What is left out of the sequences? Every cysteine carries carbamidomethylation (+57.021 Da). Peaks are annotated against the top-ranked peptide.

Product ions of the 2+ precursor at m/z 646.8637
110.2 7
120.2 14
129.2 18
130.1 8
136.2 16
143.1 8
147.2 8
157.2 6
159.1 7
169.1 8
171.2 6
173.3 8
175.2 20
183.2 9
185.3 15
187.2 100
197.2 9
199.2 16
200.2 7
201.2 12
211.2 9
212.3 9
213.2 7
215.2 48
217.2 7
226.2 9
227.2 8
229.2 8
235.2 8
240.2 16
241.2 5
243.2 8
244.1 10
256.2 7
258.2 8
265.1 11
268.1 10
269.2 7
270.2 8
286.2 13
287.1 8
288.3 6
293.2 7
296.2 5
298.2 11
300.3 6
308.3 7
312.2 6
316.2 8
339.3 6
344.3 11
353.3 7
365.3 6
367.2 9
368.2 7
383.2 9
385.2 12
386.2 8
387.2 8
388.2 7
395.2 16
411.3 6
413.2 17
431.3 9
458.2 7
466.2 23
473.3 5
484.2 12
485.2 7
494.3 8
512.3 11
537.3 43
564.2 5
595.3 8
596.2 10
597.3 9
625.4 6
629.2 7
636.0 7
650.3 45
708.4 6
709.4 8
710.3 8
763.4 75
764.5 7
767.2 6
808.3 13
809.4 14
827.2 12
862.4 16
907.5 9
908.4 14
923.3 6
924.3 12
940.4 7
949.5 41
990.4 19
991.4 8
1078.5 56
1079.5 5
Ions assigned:
175.2 → y1 +R
395.2 → y3 +GY
466.2 → y4 +A
537.3 → y5 +A
650.3 → y6 +I
763.4 → y7 +L
862.4 → y8 +V
949.5 → y9 +S
1078.5 → y10 +E
215.2 → b2 +TL
344.3 → b3 +E
431.3 → b4 +S
197.2 → b2-H2O
413.2 → b4-H2O
512.3 → b5-H2O
625.4 → b6-H2O
809.4 → b8-H2O
187.2 → a2
316.2 → a3
136.2 → imm Y
764.5 → y7 13C
1079.5 → y10 13C
Best hit: TLESVLIAAGYR
Estimated probability: 0.99
Also possible: none
PTMs: none; Calculated monoisotopic mass: 1291.7136 Da; Precursor mass error: -0.6 ppm; Bonds covered: 9 of 11; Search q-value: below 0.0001; Observed mass: 1291.713 Da

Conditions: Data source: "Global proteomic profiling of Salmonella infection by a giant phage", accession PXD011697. The sample originates from Salmonella phage SPN3US. The sample: material: cells; medium: M9CA medium with glucose. For digestion, trypsin was used. Run on Orbitrap Fusion Lumos. The fragment scans are low resolution (about ±0.5 m/z).